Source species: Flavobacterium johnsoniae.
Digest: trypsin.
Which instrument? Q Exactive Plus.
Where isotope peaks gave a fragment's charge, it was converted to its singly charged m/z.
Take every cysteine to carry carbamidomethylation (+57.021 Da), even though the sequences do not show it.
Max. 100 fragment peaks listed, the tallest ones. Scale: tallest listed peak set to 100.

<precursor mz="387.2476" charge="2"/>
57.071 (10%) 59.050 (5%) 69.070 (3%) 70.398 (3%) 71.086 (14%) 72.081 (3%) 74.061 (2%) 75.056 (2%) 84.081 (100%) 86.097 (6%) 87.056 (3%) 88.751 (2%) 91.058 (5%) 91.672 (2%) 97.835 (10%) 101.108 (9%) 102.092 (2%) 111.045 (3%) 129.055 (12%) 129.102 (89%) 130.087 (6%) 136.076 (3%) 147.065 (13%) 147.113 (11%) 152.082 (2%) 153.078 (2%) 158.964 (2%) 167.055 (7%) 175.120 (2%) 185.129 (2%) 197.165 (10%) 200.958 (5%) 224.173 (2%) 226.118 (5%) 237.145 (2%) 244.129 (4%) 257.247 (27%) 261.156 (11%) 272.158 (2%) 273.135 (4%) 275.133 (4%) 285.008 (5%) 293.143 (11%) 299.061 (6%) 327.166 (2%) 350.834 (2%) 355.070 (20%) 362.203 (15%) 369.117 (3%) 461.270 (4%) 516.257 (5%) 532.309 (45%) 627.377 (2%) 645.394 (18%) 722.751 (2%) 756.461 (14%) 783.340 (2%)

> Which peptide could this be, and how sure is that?
KIAVTNK [0.90]

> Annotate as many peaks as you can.
147.113 (y1) | 261.156 (y2) | 362.203 (y3) | 461.270 (y4) | 532.309 (y5) | 645.394 (y6) | 627.377 (b6) | 129.102 (y1-H2O) | 130.087 (y1-NH3) | 244.129 (y2-NH3) | 224.173 (b2-H2O) | 101.108 (a1) | 272.158 (internal AVT) | 72.081 (immonium V) | 74.061 (immonium T) | 84.081 (immonium K-NH3) | 86.097 (immonium L/I) | 87.056 (immonium N)

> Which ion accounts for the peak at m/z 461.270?
m/z 461.270, ion y4, the last 4 residues (VTNK), charge 1+.